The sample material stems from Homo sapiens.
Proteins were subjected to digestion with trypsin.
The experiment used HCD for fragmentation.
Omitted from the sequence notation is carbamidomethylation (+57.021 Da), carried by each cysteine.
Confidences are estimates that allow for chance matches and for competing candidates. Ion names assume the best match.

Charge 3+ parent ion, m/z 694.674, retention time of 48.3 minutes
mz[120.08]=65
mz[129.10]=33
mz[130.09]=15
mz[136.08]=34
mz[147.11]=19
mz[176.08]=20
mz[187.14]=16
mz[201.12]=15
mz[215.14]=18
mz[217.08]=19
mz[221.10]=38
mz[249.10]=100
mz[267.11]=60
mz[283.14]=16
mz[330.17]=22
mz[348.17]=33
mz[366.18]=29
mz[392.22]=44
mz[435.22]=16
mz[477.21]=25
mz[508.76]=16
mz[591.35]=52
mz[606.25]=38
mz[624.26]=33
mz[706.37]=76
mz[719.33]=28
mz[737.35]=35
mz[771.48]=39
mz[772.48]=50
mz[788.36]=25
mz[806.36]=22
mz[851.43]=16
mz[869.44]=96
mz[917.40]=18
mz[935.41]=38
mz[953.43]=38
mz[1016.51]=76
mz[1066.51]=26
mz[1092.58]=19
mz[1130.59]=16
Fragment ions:
147.11  y1 +K
392.22  y4 +SSA
591.35  y6 +AK
706.37  y7 +D
869.44  y8 +Y
435.22  y8 2+
1016.51  y9 +F
508.76  y9 2+
267.11  b2 +EH
366.18  b3 +V
624.26  b5 +EE
737.35  b6 +I
953.43  b8 +SE
477.21  b8 2+
1066.51  b9 +L
129.10  y1-H2O
130.09  y1-NH3
201.12  y2-NH3
851.43  y8-H2O
249.10  b2-H2O
348.17  b3-H2O
606.25  b5-H2O
719.33  b6-H2O
806.36  b7-H2O
935.41  b8-H2O
217.08  int SE
330.17  int EIS
120.08  immonium F
136.08  immonium Y
Candidates:
1) EHVEEISELFYDAKSSAK: 99%
Mods: none
Formula: C92H140N22O33
Species: Homo sapiens
Neutral mass: 2081.000 Da
Residues the ladder does not order: E1-H2, S7-E8, A13-K14, S15-A17